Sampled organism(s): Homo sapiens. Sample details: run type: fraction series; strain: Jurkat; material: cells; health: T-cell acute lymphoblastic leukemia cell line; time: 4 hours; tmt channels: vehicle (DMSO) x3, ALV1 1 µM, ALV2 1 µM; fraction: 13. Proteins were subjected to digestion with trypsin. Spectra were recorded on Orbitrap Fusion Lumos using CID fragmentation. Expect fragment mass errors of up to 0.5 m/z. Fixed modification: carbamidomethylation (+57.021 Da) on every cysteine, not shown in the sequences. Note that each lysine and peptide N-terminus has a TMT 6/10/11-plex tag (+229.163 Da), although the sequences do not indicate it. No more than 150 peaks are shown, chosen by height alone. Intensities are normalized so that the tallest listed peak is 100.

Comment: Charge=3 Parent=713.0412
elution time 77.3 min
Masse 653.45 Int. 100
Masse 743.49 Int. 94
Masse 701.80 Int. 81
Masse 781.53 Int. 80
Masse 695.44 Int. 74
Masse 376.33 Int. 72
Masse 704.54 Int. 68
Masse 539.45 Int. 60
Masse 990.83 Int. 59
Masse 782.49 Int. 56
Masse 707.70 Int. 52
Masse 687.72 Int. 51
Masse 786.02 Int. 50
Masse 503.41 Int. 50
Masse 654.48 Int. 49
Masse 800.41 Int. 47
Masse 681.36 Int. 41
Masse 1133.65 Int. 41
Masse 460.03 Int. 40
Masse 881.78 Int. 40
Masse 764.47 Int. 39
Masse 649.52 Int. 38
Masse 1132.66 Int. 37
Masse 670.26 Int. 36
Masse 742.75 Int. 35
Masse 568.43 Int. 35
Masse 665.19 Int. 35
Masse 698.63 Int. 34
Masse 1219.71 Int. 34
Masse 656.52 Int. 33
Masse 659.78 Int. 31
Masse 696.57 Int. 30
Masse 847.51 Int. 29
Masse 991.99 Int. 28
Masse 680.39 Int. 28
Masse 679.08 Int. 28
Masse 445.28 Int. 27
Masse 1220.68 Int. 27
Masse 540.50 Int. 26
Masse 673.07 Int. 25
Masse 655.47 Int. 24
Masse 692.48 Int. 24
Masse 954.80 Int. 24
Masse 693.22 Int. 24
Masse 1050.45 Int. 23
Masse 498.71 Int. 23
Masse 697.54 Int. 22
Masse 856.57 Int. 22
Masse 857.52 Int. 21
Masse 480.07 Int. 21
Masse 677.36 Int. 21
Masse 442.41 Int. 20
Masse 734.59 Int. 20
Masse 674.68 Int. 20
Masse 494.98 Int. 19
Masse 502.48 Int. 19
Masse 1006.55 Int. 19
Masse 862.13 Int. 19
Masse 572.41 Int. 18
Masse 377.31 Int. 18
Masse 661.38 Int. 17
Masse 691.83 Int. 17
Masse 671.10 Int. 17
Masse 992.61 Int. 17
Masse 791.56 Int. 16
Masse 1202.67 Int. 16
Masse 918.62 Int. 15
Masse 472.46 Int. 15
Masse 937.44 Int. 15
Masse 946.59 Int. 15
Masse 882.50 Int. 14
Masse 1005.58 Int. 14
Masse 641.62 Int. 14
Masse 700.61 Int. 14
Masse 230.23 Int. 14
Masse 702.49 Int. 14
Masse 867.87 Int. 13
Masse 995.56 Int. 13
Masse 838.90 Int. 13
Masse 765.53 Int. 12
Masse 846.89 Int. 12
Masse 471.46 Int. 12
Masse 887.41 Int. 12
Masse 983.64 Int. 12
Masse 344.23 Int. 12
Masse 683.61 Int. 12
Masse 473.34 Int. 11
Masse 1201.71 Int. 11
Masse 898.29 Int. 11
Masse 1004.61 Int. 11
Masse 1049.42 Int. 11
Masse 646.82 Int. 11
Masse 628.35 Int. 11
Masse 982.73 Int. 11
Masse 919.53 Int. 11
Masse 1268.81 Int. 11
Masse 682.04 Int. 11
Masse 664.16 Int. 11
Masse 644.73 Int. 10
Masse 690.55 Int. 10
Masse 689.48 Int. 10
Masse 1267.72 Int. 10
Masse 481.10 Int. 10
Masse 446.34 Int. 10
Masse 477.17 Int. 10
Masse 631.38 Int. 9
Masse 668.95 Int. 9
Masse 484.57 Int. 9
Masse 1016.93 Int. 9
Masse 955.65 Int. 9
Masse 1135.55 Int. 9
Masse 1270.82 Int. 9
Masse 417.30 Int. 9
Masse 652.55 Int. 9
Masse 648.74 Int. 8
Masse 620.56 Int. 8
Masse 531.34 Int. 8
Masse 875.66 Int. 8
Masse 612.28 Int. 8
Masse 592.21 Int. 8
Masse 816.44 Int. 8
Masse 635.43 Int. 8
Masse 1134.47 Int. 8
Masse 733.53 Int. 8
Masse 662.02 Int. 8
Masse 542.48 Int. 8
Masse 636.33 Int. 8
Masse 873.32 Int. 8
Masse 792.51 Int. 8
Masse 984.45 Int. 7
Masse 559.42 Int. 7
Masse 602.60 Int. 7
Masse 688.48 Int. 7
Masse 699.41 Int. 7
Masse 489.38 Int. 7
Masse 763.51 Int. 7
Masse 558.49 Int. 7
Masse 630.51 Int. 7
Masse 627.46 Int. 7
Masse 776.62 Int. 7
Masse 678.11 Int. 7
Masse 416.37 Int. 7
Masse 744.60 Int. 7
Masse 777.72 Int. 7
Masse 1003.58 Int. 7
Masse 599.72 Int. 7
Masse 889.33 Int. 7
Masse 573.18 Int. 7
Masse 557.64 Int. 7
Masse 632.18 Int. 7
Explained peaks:
376.33  y1 +K
539.45  y2 +Y
653.45  y3 +N
781.53  y4 +Q
918.62  y5 +H
1005.58  y6 +S
503.41  y6²⁺
641.62  y8²⁺ +FE
698.63  y9²⁺ +N
344.23  b1 +N
445.28  b2 +T
542.48  b3 +P
856.57  b6 +LSN
1003.58  b7 +F
502.48  b7²⁺
1132.66  b8 +E
1219.71  b9 +S
679.08  b10²⁺ +H
742.75  b11²⁺ +Q
881.78  b13²⁺ +NY
635.43  y3-H2O
763.51  y4-H2O
1201.71  b9-H2O
417.30  a2
627.46  a4
377.31  y1 isotope
446.34  b2 isotope
540.50  y2 isotope
654.48  y3 isotope
919.53  y5 isotope
1220.68  b9 isotope
Candidate: NTPLSNFESHQNYK
Reliability: 99%
Modifications: only the fixed ones
Formula: C89[13C]8H147N23[15N]2O29
Monoisotopic mass: 2136.1006 Da
Error: +0.6 ppm
Explained intensity: 28%
Bond coverage: 12 of 13
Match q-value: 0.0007
From protein: Isoleucine--tRNA ligase, cytoplasmic (IARS1, P41252)
Precursor neutral mass: 2136.102 Da
Residues whose order the peaks leave open: L4-S5